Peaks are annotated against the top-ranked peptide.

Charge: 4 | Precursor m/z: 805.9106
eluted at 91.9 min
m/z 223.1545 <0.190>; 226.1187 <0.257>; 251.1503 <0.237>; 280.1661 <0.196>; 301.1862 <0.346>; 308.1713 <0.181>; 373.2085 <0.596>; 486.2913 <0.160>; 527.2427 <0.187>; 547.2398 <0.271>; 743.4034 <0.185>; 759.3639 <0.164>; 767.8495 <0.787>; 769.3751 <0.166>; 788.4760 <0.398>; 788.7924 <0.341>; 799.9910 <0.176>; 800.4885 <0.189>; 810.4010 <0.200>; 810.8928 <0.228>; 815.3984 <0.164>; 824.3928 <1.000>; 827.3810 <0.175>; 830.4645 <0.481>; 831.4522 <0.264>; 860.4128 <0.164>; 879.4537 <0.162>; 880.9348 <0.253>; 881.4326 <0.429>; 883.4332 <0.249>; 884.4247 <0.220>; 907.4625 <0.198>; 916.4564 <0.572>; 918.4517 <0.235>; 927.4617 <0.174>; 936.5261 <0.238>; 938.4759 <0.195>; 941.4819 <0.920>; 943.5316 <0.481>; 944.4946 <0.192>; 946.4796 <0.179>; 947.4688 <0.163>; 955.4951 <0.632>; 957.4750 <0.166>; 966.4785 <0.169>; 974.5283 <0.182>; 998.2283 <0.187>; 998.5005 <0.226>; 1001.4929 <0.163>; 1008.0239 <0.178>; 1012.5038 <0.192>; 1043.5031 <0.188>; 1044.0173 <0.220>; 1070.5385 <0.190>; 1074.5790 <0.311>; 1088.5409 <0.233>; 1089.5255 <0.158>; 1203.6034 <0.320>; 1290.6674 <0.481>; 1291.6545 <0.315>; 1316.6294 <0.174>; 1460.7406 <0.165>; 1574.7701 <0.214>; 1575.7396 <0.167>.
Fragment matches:
824.3928	b15++
767.8495	b14++
373.2085	y3+
916.4564	b17++
1290.6674	y11+
943.5316	y8+
830.4645	y7+
881.4326	b16++ 13C
1074.5790	y9+
547.2398	b10++
880.9348	b16++
907.4625	b17-H2O++
308.1713	b3+
1008.0239	y18++
827.3810	b8+
957.4750	b18-NH3++
1460.7406	y13+
815.3984	b15-H2O++
486.2913	y4+
Putative peptide: IGHTGMETEHIVDNILAVSEMLSEKLPEK
Reliability: near certain
Theoretical neutral mass: 3219.6156 Da | Intensity explained: 40% | From protein: Ribosomal L1 domain-containing protein 1 (Rsl1d1, Q8BVY0) | Protein positions: 215-243 | Precursor neutral mass: 3219.613 Da | Order not fixed by the main ion series: I1-H3, T4-T8, E9-H10, V12-N14, S19-E20, S23-K25, P27-K29

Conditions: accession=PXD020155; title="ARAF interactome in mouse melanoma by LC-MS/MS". The sample was obtained from Mus musculus. Conditions of this sample: strain: NRAS-mutated mouse melanoma cells; material: cultured melanoma cells; medium: HAM F-12 with 10% fetal bovine serum; extract: anti-ARAF immunoprecipitation, on-bead tryptic digest. Proteolytic enzyme: trypsin. For these measurements the instrument was Q Exactive HF-X and fragmentation was done by HCD.